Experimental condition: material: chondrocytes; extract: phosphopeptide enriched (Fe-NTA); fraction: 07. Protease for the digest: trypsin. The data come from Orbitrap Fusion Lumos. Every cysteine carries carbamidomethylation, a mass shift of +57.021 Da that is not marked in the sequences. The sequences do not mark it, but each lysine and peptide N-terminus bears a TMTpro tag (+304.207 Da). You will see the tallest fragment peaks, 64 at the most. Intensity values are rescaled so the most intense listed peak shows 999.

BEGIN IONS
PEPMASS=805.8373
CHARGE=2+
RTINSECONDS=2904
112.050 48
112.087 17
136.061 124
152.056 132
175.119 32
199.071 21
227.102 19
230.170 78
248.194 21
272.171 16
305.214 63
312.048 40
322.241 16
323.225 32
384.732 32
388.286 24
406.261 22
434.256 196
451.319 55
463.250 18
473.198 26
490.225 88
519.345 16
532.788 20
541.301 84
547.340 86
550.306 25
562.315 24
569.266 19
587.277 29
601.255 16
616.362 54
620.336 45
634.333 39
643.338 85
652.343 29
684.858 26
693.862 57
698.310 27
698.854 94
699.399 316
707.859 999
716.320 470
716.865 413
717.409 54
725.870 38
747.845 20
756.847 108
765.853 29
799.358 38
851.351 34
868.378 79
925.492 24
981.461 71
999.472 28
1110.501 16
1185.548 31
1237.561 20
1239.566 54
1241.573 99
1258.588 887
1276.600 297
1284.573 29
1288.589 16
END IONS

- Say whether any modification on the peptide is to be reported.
  Reportable modification: yes; phosphorylation on S3 and phosphorylation on T4.

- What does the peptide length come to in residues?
  It has 10 residues.

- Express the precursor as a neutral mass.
  The calculation (m/z − 1.00728) × 2 returns 1609.660 Da.

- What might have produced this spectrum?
  ELS[+79.9663]T[+79.9663]PERGEE
How sure: 0.99
Also possible: -

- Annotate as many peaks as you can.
  490.23 y4; 716.32 y6; 434.26 b1; 547.34 b2; 473.20 y4-NH3; 601.26 y5-H2O; 698.31 y6-H2O; 799.36 y7-H3PO4; 616.36 b3-H3PO4; 406.26 a1; 519.35 a2; 756.85 p-H3PO4++; 112.09 immonium R-NH3; 305.21 cleaved tag

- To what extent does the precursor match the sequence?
  That is an error of +0.1 ppm, since the calculated m/z is 805.8372.